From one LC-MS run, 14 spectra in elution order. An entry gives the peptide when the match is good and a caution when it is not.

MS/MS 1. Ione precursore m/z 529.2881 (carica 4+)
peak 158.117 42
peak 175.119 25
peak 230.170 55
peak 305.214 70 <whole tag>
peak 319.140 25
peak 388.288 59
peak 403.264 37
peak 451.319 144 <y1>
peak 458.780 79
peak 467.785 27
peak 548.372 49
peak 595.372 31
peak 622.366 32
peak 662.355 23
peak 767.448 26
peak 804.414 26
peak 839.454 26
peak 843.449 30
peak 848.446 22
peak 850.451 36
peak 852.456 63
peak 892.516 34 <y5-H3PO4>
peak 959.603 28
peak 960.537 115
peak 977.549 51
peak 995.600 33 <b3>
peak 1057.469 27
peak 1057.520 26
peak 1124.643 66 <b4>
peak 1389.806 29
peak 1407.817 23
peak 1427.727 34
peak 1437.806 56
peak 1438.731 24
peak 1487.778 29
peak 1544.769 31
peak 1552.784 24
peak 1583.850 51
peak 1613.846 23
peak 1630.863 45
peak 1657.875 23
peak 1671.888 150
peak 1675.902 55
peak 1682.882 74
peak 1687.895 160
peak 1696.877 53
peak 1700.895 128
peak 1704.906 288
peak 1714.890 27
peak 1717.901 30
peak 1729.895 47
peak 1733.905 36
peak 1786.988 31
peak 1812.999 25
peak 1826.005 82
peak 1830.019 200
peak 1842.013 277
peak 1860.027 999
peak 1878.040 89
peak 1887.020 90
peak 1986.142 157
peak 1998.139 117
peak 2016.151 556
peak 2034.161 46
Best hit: (tmtpro)-EEK(tmtpro)ESS(ph)REK(tmtpro)
Estimated confidence: tentative
Close rivals: (tmtpro)-EEK(tmtpro)ES(ph)SREK(tmtpro) (speculative)
Localization is not certain.
Taxon: Mus musculus
Precursor neutral mass: 2113.123 Da

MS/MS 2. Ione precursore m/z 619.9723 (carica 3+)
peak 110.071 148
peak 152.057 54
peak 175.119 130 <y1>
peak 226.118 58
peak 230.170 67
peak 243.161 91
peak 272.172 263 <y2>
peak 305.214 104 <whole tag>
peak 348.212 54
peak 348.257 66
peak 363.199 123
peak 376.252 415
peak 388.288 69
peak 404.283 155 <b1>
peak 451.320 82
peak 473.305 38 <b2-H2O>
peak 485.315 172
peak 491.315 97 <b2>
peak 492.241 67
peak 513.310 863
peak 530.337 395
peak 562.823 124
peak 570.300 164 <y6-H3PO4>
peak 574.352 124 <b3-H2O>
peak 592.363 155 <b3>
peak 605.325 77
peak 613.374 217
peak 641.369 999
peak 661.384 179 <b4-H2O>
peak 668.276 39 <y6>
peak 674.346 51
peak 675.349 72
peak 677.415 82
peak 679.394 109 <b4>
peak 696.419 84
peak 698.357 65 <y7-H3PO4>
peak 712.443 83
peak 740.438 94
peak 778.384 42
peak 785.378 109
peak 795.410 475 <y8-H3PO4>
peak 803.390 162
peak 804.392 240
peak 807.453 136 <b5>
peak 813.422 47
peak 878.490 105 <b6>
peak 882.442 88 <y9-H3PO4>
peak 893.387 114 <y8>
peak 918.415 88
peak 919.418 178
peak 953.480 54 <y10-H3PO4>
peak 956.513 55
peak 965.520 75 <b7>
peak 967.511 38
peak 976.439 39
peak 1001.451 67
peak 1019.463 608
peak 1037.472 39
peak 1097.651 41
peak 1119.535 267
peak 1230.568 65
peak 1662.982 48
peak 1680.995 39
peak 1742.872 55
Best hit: (tmtpro)-VSTSQASPQSAAS(ph)PR
Estimated confidence: fair
Close rivals: (tmtpro)-VSTSQASPQS(ph)AASPR (speculative)
Localization is not certain.
Taxon: Mus musculus
Precursor neutral mass: 1856.895 Da

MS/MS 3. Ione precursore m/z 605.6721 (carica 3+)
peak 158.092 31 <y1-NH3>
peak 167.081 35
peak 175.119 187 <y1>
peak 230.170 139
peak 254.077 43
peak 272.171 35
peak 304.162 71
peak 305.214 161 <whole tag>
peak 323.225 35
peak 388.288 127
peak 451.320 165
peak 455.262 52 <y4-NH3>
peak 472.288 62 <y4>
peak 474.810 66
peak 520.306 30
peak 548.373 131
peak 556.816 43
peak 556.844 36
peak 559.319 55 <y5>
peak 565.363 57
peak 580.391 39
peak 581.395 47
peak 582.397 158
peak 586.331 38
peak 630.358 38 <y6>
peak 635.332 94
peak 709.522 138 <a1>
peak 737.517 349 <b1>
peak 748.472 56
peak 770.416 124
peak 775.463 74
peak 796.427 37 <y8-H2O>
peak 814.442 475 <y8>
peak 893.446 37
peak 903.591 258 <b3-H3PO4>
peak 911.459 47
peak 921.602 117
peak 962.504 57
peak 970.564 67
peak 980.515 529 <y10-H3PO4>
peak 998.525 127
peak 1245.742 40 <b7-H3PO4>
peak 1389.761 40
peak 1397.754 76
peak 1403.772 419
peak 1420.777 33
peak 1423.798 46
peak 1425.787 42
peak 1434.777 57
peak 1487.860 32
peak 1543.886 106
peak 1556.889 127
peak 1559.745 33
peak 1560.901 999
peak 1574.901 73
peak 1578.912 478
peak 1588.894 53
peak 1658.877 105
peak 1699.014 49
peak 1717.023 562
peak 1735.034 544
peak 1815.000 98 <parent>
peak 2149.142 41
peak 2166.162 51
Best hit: (tmtpro)-K(tmtpro)PS(ph)PSASPTVR
Estimated confidence: good
Close rivals: -
PTMs: a TMTpro tag on the N-terminus, a TMTpro tag on K1 and phosphorylation on S3
Calculated monoisotopic mass: 1813.9948 Da
Taxon: Mus musculus
Precursor neutral mass: 1813.994 Da
Order not fixed by the main ion series: P2-S3, P4-S5, P8-V10

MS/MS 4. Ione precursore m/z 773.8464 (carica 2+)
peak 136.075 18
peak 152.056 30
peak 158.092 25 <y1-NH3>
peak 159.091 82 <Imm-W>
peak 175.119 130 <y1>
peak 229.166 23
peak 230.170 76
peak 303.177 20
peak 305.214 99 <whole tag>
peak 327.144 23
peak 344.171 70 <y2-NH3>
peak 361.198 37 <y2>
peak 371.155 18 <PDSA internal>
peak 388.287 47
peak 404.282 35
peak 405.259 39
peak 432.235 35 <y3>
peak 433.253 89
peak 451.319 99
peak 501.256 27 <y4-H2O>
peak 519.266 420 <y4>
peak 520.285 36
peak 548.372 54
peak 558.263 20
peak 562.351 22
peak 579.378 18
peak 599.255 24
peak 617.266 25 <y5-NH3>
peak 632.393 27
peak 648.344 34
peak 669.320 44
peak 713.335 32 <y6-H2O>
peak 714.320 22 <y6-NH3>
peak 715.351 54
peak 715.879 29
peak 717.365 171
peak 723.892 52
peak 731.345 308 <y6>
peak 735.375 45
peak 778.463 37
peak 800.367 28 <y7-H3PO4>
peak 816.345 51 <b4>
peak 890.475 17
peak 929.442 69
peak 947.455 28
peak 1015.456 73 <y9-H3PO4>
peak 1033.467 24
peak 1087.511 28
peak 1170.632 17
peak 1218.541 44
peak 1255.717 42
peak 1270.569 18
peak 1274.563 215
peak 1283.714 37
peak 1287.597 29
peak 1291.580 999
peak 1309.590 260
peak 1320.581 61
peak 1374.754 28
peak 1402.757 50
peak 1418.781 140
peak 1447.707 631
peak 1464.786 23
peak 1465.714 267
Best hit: (tmtpro)-ESQS(ph)PDSAWR
Estimated confidence: good
Close rivals: (tmtpro)-ES(ph)QSPDSAWR (speculative)
Localization is not certain.
PTMs: a TMTpro tag on the N-terminus and phosphorylation on S4
Calculated monoisotopic mass: 1545.6785 Da
Taxon: Mus musculus
Precursor neutral mass: 1545.678 Da
Order not fixed by the main ion series: E1-S4, P5-D6

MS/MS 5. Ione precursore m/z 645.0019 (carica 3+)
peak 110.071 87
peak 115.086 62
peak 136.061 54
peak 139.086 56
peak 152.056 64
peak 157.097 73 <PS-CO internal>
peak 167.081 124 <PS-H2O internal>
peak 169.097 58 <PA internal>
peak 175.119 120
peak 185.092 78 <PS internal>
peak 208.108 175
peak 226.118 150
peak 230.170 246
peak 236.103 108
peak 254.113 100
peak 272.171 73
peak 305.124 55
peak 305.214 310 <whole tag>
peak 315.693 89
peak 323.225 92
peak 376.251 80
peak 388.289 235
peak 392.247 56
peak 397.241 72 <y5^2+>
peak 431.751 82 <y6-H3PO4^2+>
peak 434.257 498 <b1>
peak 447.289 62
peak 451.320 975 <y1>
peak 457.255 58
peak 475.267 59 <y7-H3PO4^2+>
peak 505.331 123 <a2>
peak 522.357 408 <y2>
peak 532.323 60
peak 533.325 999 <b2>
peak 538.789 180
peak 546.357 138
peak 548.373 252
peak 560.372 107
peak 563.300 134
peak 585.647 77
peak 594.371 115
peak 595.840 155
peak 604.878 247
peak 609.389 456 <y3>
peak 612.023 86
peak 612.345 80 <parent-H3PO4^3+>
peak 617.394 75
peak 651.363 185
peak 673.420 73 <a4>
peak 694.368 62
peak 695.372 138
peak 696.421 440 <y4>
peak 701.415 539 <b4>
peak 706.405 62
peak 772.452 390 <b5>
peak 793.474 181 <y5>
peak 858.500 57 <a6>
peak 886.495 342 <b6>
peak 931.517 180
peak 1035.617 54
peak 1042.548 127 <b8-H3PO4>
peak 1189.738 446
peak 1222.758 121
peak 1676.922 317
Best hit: (tmtpro)-EVPAANSS(ph)PSSAK(tmtpro)
Estimated confidence: good
Close rivals: -
PTMs: a TMTpro tag on the N-terminus, phosphorylation on S8 and a TMTpro tag on K13
Calculated monoisotopic mass: 1931.9851 Da
Taxon: Mus musculus
Precursor neutral mass: 1931.984 Da
Order not fixed by the main ion series: P3-A4, S7-S8

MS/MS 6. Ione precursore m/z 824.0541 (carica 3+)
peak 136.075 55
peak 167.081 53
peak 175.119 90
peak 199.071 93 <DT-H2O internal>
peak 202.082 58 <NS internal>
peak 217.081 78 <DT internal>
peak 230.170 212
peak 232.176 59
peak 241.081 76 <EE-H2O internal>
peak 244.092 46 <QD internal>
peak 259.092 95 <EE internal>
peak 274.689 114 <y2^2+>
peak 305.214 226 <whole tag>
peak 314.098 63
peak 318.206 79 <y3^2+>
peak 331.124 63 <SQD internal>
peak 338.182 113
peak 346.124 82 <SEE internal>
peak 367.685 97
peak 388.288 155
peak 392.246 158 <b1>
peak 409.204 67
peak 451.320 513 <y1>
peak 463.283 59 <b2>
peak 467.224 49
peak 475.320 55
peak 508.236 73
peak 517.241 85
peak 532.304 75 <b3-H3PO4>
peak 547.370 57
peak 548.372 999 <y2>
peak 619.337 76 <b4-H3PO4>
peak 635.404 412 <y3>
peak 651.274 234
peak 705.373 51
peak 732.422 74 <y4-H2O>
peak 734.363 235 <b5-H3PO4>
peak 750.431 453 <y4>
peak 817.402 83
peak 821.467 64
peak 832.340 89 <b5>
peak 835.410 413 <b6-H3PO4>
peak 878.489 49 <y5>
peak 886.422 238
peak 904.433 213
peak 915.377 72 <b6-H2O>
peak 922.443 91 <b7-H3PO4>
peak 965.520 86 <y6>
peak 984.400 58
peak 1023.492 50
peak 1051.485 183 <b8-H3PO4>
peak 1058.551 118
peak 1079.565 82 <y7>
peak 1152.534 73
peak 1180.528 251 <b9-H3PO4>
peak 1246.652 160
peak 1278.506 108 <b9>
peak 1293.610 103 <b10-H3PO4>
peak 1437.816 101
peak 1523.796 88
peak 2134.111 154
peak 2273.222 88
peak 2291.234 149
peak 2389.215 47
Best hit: (tmtpro)-SAS(ph)SDTSEELNSQDSPK(tmtpro)
Estimated confidence: fair
Close rivals: (tmtpro)-SASS(ph)DTSEELNSQDSPK(tmtpro) (speculative)
Localization is not certain.
Taxon: Mus musculus
Precursor neutral mass: 2469.140 Da

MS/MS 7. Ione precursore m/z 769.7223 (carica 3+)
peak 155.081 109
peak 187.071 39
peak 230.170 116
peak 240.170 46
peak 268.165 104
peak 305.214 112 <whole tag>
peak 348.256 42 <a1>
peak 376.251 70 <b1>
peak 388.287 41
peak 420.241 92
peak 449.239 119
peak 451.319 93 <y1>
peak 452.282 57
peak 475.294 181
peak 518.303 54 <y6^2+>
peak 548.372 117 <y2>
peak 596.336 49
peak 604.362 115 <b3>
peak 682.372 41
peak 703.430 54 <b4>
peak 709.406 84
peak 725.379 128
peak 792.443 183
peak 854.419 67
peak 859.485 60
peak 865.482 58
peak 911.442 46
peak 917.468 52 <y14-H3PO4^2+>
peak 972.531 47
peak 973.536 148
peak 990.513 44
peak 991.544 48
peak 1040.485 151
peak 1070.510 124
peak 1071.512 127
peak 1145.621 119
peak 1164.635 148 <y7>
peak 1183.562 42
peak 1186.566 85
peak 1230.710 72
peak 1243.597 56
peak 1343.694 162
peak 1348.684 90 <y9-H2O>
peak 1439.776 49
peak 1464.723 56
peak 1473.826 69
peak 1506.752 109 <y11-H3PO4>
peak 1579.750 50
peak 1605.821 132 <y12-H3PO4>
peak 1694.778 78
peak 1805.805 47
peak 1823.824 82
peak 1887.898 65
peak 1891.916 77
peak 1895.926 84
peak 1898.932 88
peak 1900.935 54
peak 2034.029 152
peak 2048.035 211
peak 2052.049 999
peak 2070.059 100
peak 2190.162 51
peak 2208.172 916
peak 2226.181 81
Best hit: (tmtpro)-ALDVS(ph)ASDEEMARPK(tmtpro)
Estimated confidence: tentative
Close rivals: (tmtpro)-ALDVSAS(ph)DEEMARPK(tmtpro) (tentative)
Localization is not certain.
Taxon: Mus musculus
Precursor neutral mass: 2306.145 Da

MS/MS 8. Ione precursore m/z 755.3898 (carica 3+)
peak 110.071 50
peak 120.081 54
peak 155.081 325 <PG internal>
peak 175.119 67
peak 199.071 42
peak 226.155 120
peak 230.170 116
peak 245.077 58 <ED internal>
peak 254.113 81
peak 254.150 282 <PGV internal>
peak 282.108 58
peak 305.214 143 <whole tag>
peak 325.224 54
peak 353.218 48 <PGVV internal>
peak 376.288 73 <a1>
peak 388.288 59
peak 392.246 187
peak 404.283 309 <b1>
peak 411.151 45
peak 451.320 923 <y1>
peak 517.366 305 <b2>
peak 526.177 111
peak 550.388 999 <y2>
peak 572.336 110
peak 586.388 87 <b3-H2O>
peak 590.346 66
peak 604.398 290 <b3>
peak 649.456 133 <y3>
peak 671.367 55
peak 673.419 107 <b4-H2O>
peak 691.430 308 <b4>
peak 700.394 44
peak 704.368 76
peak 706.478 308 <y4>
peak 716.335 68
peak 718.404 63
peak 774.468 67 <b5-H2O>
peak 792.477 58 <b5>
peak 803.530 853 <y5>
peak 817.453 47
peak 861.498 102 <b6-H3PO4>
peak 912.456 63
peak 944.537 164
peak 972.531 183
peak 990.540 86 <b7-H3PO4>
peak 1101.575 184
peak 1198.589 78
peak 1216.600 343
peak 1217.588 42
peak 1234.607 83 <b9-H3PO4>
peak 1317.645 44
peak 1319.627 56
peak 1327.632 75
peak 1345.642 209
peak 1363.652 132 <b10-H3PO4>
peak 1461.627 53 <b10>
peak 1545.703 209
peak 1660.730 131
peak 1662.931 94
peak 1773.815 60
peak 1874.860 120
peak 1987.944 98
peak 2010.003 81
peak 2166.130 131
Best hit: (tmtpro)-VLSSTS(ph)EEDEPGVVK(tmtpro)
Estimated confidence: good
Close rivals: -
PTMs: a TMTpro tag on the N-terminus, phosphorylation on S6 and a TMTpro tag on K15
Calculated monoisotopic mass: 2263.1482 Da
Taxon: Mus musculus
Precursor neutral mass: 2263.148 Da
Order not fixed by the main ion series: S6-E10

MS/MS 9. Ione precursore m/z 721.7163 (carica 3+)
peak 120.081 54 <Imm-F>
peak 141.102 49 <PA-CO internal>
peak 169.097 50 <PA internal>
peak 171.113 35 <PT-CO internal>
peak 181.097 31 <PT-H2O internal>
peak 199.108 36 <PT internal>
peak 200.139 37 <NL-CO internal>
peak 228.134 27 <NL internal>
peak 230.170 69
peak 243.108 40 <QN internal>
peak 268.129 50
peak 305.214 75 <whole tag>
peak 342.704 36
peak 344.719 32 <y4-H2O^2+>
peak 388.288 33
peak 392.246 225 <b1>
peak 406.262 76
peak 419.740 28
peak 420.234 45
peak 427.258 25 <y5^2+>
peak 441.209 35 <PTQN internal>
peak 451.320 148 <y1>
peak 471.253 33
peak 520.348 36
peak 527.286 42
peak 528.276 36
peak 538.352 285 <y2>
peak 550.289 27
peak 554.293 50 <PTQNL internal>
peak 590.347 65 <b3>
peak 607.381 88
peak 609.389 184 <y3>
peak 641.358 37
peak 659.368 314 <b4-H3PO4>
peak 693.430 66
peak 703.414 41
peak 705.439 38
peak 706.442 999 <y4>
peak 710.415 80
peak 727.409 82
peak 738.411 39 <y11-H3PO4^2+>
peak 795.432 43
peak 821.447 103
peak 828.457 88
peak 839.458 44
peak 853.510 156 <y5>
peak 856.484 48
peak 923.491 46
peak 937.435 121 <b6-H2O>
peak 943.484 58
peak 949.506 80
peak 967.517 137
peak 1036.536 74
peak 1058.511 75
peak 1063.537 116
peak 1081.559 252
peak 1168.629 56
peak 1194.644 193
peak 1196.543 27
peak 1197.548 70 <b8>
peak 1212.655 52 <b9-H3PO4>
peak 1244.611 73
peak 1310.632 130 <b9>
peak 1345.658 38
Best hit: (tmtpro)-SPTS(ph)PTQNLFPASK(tmtpro)
Estimated confidence: firm
Close rivals: -
PTMs: a TMTpro tag on the N-terminus, phosphorylation on S4 and a TMTpro tag on K14
Calculated monoisotopic mass: 2162.1270 Da
Taxon: Mus musculus
Precursor neutral mass: 2162.127 Da
Order not fixed by the main ion series: P2-T3, S4-N8

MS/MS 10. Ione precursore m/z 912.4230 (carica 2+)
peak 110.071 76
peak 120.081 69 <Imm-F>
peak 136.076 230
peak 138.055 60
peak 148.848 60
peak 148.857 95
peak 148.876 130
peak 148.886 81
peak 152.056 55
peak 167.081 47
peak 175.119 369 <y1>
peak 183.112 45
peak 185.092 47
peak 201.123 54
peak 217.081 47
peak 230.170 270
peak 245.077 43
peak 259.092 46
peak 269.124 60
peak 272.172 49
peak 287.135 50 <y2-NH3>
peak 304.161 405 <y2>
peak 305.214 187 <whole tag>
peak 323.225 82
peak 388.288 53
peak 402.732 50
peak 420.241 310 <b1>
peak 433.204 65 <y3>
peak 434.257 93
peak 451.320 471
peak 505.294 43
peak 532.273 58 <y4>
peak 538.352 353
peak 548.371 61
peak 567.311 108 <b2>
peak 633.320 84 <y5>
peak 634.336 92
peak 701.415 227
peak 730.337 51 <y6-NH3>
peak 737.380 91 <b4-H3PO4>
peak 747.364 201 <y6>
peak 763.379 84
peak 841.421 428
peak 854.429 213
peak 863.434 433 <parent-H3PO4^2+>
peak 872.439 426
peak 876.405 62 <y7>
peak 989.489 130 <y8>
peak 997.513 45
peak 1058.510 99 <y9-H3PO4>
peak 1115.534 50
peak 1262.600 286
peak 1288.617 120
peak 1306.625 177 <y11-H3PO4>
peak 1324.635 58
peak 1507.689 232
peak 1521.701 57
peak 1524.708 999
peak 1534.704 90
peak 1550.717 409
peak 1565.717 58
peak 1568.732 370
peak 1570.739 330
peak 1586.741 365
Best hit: (tmtpro)-DFTS(ph)LENTVEER
Estimated confidence: good
Close rivals: (tmtpro)-DFT(ph)SLENTVEER (speculative)
Localization is not certain.
PTMs: a TMTpro tag on the N-terminus and phosphorylation on S4
Calculated monoisotopic mass: 1822.8311 Da
Taxon: Mus musculus
Precursor neutral mass: 1822.831 Da
Order not fixed by the main ion series: T3-S4

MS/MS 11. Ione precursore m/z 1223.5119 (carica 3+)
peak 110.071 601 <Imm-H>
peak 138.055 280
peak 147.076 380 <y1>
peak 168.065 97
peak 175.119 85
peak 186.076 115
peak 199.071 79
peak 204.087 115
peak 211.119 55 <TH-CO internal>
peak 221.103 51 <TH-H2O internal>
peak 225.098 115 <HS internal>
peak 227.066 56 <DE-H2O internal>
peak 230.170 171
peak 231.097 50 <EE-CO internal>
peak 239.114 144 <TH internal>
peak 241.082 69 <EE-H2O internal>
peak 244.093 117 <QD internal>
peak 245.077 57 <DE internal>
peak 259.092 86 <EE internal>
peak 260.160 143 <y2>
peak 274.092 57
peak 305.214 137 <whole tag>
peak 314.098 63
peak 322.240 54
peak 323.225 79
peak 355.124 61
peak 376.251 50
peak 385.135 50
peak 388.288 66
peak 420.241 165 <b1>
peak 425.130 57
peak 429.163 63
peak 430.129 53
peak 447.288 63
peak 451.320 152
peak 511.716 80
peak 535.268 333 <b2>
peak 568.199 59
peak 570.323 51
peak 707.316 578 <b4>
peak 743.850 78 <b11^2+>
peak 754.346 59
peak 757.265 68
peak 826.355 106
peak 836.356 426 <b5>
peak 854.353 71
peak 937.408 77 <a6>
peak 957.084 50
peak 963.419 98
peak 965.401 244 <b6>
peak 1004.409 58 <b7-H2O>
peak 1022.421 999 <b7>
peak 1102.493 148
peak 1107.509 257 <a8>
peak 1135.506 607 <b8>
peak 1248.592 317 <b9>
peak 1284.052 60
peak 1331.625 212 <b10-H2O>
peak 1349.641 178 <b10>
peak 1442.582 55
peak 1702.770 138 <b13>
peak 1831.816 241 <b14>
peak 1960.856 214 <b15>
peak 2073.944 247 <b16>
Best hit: (tmtpro)-DDGDEEGLLTHSEEELEHS(ph)QDTDAEDGALQ
Estimated confidence: fair
Close rivals: (tmtpro)-DDGDEEGLLTHSEEELEHSQDT(ph)DAEDGALQ (speculative)
Localization is not certain.
Taxon: Mus musculus
Precursor neutral mass: 3667.514 Da

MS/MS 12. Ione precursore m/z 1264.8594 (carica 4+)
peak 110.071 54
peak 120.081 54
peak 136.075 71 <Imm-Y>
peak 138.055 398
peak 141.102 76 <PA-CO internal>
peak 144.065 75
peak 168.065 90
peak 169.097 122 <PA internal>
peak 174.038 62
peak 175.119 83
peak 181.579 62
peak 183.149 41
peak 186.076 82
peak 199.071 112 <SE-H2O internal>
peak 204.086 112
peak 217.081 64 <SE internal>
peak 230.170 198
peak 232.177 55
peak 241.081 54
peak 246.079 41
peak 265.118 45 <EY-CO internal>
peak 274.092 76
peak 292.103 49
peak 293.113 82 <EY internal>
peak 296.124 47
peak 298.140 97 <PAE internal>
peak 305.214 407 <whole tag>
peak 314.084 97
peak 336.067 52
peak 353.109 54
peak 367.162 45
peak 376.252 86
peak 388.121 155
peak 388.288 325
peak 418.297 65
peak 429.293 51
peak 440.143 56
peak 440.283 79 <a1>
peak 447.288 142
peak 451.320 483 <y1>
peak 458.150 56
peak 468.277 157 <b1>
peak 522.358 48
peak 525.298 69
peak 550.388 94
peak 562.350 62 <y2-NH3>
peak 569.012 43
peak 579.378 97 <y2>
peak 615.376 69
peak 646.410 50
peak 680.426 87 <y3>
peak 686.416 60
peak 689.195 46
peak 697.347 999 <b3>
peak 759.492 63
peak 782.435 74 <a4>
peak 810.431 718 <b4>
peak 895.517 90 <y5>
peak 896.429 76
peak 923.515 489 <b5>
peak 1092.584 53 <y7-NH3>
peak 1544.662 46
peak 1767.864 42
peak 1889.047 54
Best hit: (tmtpro)-YNDLIPAES(ph)SSLTEK(tmtpro)PSEISDSQGSDSEYEVDTNTQK(tmtpro)
Estimated confidence: speculative
Close rivals: (tmtpro)-YNDLIPAESS(ph)SLTEK(tmtpro)PSEISDSQGSDSEYEVDTNTQK(tmtpro) (speculative); (tmtpro)-YNDLIPAESSSLTEK(tmtpro)PSEIS(ph)DSQGSDSEYEVDTNTQK(tmtpro) (speculative); (tmtpro)-YNDLIPAESSS(ph)LTEK(tmtpro)PSEISDSQGSDSEYEVDTNTQK(tmtpro) (speculative)
Localization is not certain.
Precursor neutral mass: 5055.408 Da

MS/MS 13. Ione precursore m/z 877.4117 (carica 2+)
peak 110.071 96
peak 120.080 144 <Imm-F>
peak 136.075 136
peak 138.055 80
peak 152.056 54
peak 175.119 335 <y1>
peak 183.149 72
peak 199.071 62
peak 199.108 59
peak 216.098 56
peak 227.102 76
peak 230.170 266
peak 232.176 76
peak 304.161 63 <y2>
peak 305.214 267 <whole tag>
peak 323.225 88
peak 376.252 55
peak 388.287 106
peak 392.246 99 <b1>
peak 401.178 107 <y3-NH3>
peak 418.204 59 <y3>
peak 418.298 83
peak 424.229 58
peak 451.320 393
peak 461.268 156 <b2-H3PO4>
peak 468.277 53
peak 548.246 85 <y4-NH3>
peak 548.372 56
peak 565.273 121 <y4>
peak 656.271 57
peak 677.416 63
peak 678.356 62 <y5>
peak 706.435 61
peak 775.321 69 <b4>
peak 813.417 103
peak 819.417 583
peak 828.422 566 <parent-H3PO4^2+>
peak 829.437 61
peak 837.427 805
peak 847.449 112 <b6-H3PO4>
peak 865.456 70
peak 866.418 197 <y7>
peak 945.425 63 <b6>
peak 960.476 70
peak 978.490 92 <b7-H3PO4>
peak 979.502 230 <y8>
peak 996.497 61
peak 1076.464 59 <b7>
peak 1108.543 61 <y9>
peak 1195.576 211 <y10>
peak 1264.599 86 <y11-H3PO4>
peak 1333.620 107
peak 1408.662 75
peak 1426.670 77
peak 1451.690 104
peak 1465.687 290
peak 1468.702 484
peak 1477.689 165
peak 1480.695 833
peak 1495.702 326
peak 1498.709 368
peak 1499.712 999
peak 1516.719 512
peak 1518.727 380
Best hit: (tmtpro)-SS(ph)SELGMIFNER
Estimated confidence: firm
Close rivals: -
PTMs: a TMTpro tag on the N-terminus and phosphorylation on S2
Calculated monoisotopic mass: 1752.8078 Da
Taxon: Mus musculus
Precursor neutral mass: 1752.809 Da
Order not fixed by the main ion series: none

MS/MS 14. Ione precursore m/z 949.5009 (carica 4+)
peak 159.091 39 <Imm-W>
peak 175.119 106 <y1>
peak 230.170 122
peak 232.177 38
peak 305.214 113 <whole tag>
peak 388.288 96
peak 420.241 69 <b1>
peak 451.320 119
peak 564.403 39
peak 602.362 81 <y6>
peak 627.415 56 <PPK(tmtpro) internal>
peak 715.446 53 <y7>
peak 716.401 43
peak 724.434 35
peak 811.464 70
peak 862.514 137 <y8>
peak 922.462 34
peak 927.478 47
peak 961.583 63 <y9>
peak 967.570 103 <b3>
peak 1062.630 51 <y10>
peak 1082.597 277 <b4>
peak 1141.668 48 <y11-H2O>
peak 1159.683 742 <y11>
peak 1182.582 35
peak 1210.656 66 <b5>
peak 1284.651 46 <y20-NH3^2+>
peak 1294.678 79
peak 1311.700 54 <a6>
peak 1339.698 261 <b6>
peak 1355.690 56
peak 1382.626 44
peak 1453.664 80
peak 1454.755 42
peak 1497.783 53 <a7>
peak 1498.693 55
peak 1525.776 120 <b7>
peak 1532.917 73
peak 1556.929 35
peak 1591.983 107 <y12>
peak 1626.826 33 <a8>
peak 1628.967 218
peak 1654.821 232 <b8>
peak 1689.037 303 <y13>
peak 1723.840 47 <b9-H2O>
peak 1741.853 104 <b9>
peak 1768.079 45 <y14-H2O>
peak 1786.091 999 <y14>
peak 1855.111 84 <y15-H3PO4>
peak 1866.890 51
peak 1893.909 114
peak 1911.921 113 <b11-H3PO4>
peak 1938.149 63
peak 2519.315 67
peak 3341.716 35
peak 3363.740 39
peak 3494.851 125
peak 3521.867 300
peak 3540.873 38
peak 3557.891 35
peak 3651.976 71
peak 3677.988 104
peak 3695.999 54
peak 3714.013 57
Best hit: (tmtpro)-DK(tmtpro)DDQEWESTS(ph)PPK(tmtpro)PTVFISGVIAR
Estimated confidence: firm
Close rivals: -
PTMs: a TMTpro tag on the N-terminus, a TMTpro tag on K2, phosphorylation on S11 and a TMTpro tag on K14
Calculated monoisotopic mass: 3793.9750 Da
Taxon: Mus musculus
Precursor neutral mass: 3793.974 Da
Order not fixed by the main ion series: K2-D3, T10-S11, S20-A24

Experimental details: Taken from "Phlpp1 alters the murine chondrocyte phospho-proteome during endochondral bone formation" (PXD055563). Taxon: Mus musculus. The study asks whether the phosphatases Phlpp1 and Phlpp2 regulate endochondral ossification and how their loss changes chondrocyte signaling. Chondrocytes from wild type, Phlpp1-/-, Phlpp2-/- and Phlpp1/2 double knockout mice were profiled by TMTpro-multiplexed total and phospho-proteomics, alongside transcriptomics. The proteins had been digested by trypsin. Run on Orbitrap Fusion Lumos.